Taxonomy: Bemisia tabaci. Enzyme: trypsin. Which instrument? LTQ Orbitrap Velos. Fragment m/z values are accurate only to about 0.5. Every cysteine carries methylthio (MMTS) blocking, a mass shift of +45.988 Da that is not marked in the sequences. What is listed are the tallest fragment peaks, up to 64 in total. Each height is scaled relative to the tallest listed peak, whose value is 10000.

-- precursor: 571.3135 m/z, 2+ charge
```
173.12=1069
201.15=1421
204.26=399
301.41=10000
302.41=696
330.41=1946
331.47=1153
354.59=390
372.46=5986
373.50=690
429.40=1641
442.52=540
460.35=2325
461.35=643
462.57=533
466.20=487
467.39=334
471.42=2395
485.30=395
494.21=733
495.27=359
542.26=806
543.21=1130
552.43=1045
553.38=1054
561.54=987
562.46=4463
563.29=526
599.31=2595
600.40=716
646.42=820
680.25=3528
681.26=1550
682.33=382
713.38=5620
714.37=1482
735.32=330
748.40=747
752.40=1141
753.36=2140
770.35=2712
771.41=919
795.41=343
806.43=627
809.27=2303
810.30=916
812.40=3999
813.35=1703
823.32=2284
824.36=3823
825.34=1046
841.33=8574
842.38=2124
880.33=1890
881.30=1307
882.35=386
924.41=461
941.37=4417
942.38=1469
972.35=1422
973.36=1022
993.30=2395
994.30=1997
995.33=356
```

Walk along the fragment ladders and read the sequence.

The uncharged mass of the precursor at m/z 571.3135 (2+) is 1140.612 Da.

Beginning at water plus a proton (19.018), read the y ions from the C-terminus:
y2 204.26: +185.24 = tentatively A + N, or G + K/Q, order unknown
y3 301.41: +97.15 = P
y4 372.46: +71.05 = A
y5 485.30: +112.84 = L/I
y6 542.26: +56.96 = G
y7 599.31: +57.05 = G
y8 713.38: +114.07 = N
y9 812.40: +99.02 = V
y10 941.37: +128.97 = E
Final y -> MH+: 200.25 = tentatively A + E, or L/I + S, or T + V, order unknown

In the b series, reading runs from the N-terminus and begins at a proton (1.007):
b2 201.15: +200.14 = tentatively A + E, or L/I + S, or T + V, order unknown
b4 429.40: +228.25 = tentatively D + L/I, or E + V, or M + P, or N + N, order unknown
b5 543.21: +113.81 = N
b 770.35: +227.14 = tentatively A + R, or K/Q + V, or L/I + N, order unknown
b 841.33: +70.98 = A
Delta (MH+ - H2O - last b): 282.28 = a stretch of undetermined residues

From these steps alone: [200.14 Da]EVNGGLAP[185.24 Da]. Read L as L or I.

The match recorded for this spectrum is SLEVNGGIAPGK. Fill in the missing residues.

The gap of 200.14 is SL, calculated 200.116.
The gap of 185.24 is GK, calculated 185.116.
The whole peptide comes to 1140.614 Da, against 1140.612 measured.

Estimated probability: 0.99
Peak annotations: y2 (204.26), y3 (301.41), y4 (372.46), y5 (485.30), y6 (542.26), y7 (599.31), y8 (713.38), y9 (812.40), y10 (941.37), y10++ (471.42), b2 (201.15), b4 (429.40), b5 (543.21), b8 (770.35), b9 (841.33), y9-NH3 (795.41), y10-NH3 (924.41), b8-H2O (752.40), b8-NH3 (753.36), b9-H2O (823.32), b9-NH3 (824.36), a2 (173.12), precursor-H2O++ (562.46), y4 isotope (373.50), y8 isotope (714.37), b8 isotope (771.41), y9 isotope (813.35), b9-NH3 isotope (825.34), b9 isotope (842.38), y10 isotope (942.38)